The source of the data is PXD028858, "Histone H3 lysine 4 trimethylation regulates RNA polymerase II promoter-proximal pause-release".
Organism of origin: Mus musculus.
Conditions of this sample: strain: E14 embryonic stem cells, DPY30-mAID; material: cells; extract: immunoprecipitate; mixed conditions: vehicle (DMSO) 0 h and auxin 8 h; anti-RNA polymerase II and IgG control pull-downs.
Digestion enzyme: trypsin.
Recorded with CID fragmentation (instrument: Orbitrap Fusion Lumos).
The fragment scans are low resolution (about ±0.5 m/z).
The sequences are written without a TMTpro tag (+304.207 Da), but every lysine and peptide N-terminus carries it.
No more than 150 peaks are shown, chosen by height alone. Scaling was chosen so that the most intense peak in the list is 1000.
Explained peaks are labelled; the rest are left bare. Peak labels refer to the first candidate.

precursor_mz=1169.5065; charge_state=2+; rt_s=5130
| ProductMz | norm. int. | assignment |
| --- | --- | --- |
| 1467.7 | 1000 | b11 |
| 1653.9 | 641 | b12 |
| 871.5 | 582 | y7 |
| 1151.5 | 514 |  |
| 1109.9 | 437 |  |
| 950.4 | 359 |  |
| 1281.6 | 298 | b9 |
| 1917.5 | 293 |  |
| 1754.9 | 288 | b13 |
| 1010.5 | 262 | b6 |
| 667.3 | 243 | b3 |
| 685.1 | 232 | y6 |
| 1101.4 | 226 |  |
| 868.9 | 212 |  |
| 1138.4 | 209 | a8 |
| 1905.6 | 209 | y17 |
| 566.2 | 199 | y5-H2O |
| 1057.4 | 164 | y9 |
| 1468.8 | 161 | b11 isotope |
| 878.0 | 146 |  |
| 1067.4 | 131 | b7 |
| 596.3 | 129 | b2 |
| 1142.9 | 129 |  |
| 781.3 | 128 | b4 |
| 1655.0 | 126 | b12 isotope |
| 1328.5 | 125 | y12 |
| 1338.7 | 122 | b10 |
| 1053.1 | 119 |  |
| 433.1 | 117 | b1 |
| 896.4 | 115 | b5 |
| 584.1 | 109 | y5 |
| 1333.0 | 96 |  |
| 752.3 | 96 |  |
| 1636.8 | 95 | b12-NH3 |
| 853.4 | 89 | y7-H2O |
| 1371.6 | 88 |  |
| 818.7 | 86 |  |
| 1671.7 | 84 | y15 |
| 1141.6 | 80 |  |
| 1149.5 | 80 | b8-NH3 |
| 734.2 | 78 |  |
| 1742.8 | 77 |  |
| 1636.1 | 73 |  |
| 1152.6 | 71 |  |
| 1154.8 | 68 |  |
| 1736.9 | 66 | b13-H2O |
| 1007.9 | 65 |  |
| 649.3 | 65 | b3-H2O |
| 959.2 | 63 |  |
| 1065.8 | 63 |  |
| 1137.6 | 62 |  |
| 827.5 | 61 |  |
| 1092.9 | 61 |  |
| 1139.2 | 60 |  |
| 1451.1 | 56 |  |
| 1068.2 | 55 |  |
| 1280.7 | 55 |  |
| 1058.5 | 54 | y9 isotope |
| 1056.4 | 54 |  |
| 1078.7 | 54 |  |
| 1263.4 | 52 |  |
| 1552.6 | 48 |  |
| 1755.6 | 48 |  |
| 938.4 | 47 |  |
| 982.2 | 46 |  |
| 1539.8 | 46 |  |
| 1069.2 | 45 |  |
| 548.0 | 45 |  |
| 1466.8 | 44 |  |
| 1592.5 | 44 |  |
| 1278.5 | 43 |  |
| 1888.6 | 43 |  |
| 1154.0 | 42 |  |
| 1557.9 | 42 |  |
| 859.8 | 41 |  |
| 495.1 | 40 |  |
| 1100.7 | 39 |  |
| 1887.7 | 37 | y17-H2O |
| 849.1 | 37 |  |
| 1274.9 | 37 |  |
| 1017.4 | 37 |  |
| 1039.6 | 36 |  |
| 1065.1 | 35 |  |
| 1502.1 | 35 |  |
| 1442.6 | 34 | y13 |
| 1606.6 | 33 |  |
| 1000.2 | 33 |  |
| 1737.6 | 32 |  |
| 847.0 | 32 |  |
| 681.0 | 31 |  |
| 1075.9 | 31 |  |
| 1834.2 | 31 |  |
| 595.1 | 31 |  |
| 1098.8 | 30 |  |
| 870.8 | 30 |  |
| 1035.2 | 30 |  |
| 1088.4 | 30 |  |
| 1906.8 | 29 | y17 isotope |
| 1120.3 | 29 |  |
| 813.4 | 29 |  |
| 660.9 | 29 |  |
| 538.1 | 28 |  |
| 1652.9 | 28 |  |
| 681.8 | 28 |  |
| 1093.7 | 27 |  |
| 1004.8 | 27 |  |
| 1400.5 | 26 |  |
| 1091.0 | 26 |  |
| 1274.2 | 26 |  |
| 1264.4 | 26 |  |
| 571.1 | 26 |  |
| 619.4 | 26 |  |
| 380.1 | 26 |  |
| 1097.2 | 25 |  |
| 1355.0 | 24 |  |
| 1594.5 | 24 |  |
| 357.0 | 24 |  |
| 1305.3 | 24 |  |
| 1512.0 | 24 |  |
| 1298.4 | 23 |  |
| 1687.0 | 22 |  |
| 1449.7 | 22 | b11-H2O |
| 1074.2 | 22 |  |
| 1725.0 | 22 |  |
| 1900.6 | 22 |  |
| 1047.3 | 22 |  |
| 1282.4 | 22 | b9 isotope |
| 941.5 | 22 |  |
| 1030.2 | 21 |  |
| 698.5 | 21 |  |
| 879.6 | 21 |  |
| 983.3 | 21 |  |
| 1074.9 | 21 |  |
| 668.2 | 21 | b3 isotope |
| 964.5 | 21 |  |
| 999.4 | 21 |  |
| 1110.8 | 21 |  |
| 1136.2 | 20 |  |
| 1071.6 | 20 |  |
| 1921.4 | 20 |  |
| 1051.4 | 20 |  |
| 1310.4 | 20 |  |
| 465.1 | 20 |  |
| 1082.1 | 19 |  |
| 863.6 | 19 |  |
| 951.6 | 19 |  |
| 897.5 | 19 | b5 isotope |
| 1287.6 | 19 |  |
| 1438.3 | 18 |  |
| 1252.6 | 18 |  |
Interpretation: QYANDNGVDGEWTYDDAT, 0.99
PTMs: only the fixed ones
Formula: C94[13C]7H141N23[15N]2O39
Precursor error: -0.4 ppm
Intensity explained: 50%
Bonds covered: 12 of 17
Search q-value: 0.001
Source protein: Immunoglobulin G-binding protein G (spg, P06654)
Position in protein: 258-275
Species: Streptococcus sp.
Observed mass: 2336.998 Da
Peptide ends: one end was not made by the enzyme